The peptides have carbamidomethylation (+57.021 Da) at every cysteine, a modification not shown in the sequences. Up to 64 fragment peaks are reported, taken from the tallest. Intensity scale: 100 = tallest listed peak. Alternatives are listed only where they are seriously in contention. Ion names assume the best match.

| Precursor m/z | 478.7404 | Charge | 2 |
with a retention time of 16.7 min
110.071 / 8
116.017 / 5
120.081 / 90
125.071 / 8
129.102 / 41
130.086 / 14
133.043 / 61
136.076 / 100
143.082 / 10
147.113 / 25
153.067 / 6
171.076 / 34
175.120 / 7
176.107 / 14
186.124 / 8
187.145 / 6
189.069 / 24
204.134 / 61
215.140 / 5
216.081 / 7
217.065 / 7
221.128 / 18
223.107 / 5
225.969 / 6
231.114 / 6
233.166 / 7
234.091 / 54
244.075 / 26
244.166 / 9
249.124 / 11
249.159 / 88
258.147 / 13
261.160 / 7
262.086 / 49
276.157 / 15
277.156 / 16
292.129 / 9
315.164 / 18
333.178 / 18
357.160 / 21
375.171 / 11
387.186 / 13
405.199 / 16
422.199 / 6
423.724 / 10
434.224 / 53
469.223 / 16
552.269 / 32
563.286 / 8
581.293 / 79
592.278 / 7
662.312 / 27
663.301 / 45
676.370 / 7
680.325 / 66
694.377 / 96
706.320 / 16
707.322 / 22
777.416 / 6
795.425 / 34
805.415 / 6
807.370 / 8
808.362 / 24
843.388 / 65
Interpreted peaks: imm. F (120.081), y1-H2O (129.102), y1-NH3 (130.086), imm. Y (136.076), y1 (147.113), a2 (249.159), y2-H2O (258.147), y2 (276.157), b2 (277.156), y3-H2O (387.186), y3 (405.199), y6++ (422.199), y4 (552.269), y5-H2O (662.312), y5 (680.325), y6 (843.388)
Suggested sequence: LYQFEEK
Certainty: confident
Elemental formula: C45H65N9O14; Matched intensity: 39%; Bonds covered: 6 of 6; Order not shown by the fragments: none

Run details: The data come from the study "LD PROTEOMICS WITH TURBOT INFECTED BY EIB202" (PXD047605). Species: Scophthalmus maximus. The sample: material: liver lipid droplets; time: 48 hours post-injection; treatment: PBS injection (control). Proteolysis was carried out with trypsin. Instrument: Q Exactive HF; fragmentation: HCD.